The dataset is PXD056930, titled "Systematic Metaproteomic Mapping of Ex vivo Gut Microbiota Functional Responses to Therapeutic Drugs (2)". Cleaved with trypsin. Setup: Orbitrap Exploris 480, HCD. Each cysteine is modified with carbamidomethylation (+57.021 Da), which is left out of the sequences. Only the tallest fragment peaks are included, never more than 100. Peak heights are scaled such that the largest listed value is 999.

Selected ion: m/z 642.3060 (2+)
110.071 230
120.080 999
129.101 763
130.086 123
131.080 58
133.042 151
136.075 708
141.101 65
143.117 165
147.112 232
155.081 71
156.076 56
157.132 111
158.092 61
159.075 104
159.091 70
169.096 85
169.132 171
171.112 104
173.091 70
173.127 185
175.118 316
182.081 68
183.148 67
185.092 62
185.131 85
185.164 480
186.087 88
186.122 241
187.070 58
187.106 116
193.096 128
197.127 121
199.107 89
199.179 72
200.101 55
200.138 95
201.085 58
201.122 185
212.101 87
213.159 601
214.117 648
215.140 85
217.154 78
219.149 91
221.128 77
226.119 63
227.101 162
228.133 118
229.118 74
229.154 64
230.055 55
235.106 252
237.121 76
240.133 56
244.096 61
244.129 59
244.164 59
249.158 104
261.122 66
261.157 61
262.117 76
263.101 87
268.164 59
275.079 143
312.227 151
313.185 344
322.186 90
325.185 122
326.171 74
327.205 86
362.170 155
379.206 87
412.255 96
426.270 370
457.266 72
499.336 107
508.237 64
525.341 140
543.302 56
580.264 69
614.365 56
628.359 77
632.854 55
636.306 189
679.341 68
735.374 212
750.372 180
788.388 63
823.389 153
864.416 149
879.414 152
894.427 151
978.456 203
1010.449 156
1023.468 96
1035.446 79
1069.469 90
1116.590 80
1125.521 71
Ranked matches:
1. GTFNEVQEGFR (95%)
Modifications: none
Mass error: +2.5 ppm
Explained intensity: 17%
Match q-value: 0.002
Cleavage: one end was not made by the enzyme
Order not shown by the fragments: G1-T2, Q7-E8
Fragment annotation: 175.118 = y1; 322.186 = y2; 379.206 = y3; 636.306 = y5; 735.374 = y6; 864.416 = y7; 978.456 = y8; 1125.521 = y9; 159.075 = b2; 158.092 = y1-NH3; 131.080 = a2; 120.080 = imm(F)